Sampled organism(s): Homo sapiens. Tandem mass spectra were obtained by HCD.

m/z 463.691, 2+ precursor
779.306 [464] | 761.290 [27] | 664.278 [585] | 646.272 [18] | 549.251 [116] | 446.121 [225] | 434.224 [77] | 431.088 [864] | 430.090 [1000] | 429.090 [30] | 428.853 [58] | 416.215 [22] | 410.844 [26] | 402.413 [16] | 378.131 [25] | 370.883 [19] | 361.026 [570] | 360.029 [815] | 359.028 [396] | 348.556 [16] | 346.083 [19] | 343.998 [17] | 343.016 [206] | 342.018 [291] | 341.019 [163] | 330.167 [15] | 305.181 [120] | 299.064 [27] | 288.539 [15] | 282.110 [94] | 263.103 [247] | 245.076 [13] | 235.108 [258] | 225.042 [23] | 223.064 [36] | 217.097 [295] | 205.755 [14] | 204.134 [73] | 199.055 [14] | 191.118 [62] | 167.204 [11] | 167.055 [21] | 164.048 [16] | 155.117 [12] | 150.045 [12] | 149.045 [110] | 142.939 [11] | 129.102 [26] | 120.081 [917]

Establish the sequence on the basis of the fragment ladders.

For the precursor at m/z 463.691 in charge state 2+, the neutral mass is 925.367 Da.

y ladder (C-terminus first), start = water + proton (19.018):
y2 204.134: +185.116 = possibly G + K (order not shown)
y3 305.181: +101.047 = T
y4 434.224: +129.043 = E
y5 549.251: +115.027 = D
y6 664.278: +115.027 = D
y7 779.306: +115.028 = D
The gap from the last y ion to the whole peptide (MH+) is 147.07, which corresponds to F

b ladder, read from the N-terminal end, beginning with a proton (1.007):
b2 263.103: +262.096 = possibly D + F, or M + M (order not shown)
b3 378.131: +115.028 = D

Together the steps give FDDDET(185.116 Da), with each open stretch written as its mass.

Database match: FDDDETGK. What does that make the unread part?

185.116 Da is GK, whose residues add up to 185.116.
The peptide's calculated mass is 925.367 Da.

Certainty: 99%
Annotation:
204.134 → y2
305.181 → y3
434.224 → y4
549.251 → y5
664.278 → y6
779.306 → y7
263.103 → b2
378.131 → b3
129.102 → y1-H2O
416.215 → y4-H2O
646.272 → y6-H2O
761.290 → y7-H2O
235.108 → a2
120.081 → immonium F